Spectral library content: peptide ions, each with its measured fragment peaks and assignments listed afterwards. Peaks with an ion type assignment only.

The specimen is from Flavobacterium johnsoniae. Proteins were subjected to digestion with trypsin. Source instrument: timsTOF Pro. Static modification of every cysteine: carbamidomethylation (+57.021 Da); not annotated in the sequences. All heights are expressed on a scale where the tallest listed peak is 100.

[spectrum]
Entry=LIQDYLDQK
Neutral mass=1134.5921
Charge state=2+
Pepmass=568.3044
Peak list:
244.092 = 4 [int(QD)],
257.160 = 4 [y2-H2O],
258.146 = 11 [y2-NH3],
275.173 = 13 [y2],
357.175 = 5 [int(IQD)],
390.193 = 17 [y3],
392.180 = 4 [int(DYL)],
446.214 = 7 [y7-H2O++],
455.219 = 4 [y7++],
485.266 = 3 [y4-H2O],
503.282 = 15 [y4],
507.209 = 8 [int(DYLD)],
520.242 = 8 [int(IQDY)],
666.348 = 31 [y5],
763.369 = 3 [y6-H2O],
764.352 = 11 [y6-NH3],
781.375 = 58 [y6],
892.406 = 37 [y7-NH3],
909.433 = 100 [y7],
1022.515 = 16 [y8]
Certainty: 99%

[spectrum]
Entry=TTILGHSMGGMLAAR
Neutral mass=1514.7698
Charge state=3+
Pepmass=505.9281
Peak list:
308.174 = 15 [int(LGH)],
430.279 = 24 [y4],
478.231 = 7 [b10++],
515.750 = 47 [y10++],
535.256 = 26 [y11-H2O++],
591.295 = 7 [b12-H2O++],
591.800 = 23 [y12-H2O++],
618.340 = 14 [y6],
648.332 = 14 [y13-H2O++],
657.343 = 72 [y13++],
675.364 = 41 [y7],
806.403 = 52 [y8],
893.428 = 60 [y9],
1087.507 = 100 [y11],
1200.594 = 96 [y12]
Certainty: 99%